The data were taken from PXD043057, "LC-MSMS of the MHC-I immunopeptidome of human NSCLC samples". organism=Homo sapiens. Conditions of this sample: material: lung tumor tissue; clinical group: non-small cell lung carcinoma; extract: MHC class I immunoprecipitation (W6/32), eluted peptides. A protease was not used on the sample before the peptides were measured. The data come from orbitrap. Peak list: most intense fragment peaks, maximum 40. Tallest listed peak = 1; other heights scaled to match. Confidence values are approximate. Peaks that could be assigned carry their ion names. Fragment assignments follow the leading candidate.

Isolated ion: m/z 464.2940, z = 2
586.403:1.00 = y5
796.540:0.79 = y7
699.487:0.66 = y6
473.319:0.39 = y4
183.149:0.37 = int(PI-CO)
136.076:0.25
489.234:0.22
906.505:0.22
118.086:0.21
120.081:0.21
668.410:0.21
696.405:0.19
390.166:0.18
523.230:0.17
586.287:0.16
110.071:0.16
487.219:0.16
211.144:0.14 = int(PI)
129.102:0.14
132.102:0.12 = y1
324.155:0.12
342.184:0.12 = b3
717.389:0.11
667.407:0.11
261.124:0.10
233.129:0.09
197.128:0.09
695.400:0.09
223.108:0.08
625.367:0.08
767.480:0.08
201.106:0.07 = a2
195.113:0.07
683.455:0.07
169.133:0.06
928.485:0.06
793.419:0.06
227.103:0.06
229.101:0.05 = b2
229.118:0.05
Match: MPIIGRKI
Assignment confidence: firm
Calculated mass: 926.5735 Da
Precursor error: -0.1 ppm
Bond coverage: 5 of 7
Protein's organism: Homo sapiens